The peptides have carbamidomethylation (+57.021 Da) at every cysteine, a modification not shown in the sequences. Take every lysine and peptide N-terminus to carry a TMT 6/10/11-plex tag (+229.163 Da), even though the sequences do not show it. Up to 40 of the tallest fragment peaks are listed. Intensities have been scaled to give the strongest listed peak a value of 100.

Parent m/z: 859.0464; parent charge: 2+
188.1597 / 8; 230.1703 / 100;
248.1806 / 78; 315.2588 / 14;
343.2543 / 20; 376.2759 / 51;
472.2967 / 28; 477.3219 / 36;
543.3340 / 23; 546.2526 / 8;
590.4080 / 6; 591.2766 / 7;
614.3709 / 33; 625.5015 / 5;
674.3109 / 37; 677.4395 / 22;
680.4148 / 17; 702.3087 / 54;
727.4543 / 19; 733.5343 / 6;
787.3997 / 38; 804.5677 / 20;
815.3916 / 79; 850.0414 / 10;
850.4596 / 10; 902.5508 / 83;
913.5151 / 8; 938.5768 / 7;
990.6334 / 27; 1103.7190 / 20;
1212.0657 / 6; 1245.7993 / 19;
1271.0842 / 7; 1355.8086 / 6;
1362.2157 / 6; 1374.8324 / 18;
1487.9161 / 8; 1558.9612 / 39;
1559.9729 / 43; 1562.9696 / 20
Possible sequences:
* LEAALGEAKK	very strong
PTMs: only the fixed ones
Molecular formula: C69[13C]12H140N15[15N]3O21
Theoretical neutral mass: 1716.0754 Da
Intensity explained: 40%
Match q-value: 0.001
Protein's organism: Homo sapiens
Order taken from the database: G6-E7
Ions assigned: 376.2759 is y1 | 733.5343 is y2 | 804.5677 is y3 | 990.6334 is y5 | 1103.7190 is y6 | 1245.7993 is y8 | 1374.8324 is y9 | 343.2543 is b1 | 472.2967 is b2 | 543.3340 is b3 | 614.3709 is b4 | 727.4543 is b5 | 913.5151 is b7 | 315.2588 is a1 | 850.0414 is parent-H2O++ | 230.1703 is whole tag

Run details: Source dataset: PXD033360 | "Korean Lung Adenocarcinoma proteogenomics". The sample derives from Homo sapiens. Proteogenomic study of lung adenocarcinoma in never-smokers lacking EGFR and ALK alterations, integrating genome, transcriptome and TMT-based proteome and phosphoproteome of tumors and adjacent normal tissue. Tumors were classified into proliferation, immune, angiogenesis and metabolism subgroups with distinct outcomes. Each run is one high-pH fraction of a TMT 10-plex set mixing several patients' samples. The sample: material: lung tissue; clinical group: never-smoker lung adenocarcinoma without EGFR or ALK alteration; extract: tryptic peptides, high-pH reversed-phase fraction, global proteome; fraction: 11. Proteins were digested with trypsin. Spectra were recorded on Q Exactive using HCD fragmentation.